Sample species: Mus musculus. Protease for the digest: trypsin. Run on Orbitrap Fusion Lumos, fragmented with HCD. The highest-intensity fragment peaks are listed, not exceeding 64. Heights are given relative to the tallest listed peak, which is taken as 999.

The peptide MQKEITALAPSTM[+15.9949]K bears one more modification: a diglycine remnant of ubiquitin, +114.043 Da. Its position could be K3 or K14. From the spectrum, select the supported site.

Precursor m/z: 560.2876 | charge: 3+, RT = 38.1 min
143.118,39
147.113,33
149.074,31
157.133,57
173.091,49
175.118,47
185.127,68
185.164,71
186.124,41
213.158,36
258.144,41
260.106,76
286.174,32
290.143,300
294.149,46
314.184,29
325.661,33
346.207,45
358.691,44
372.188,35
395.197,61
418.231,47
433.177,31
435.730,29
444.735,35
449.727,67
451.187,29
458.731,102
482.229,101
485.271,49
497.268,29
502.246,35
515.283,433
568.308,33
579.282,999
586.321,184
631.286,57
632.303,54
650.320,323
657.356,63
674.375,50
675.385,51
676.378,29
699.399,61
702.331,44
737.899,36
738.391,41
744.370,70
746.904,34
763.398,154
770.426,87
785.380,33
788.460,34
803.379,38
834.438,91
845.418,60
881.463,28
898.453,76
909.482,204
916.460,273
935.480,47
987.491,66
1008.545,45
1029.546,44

Position of the modification: K3. Written out: MQK[+114.0429]EITALAPSTM[+15.9949]K. A fit to b8++ at 515.283, y5+ at 579.282 and y6+ at 650.320 is obtained with K3 and not with K14.

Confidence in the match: 99%
Identified fragments: 147.113 y1+ | 157.133 internal-AL-CO | 173.091 internal-TA | 185.127 internal-AL | 258.144 y5-CH4SO++ | 260.106 b2+ | 286.174 internal-ITA | 290.143 y5++ | 294.149 y2+ | 325.661 y6++ | 372.188 internal-K[+114.0429]E | 395.197 y3+ | 418.231 y4-CH4SO+ | 433.177 internal-PSTM[+15.9949] | 449.727 b7-H2O++ | 458.731 b7++ | 482.229 y4+ | 485.271 internal-K[+114.0429]EI | 502.246 b3+ | 515.283 b8++ | 579.282 y5+ | 586.321 y6-CH4SO+ | 631.286 b4+ | 632.303 y6-H2O+ | 650.320 y6+ | 699.399 y7-CH4SO+ | 744.370 b5+ | 763.398 y7+ | 834.438 y8+ | 845.418 b6+ | 898.453 b7-H2O+ | 916.460 b7+ | 935.480 y9+ | 1029.546 b8+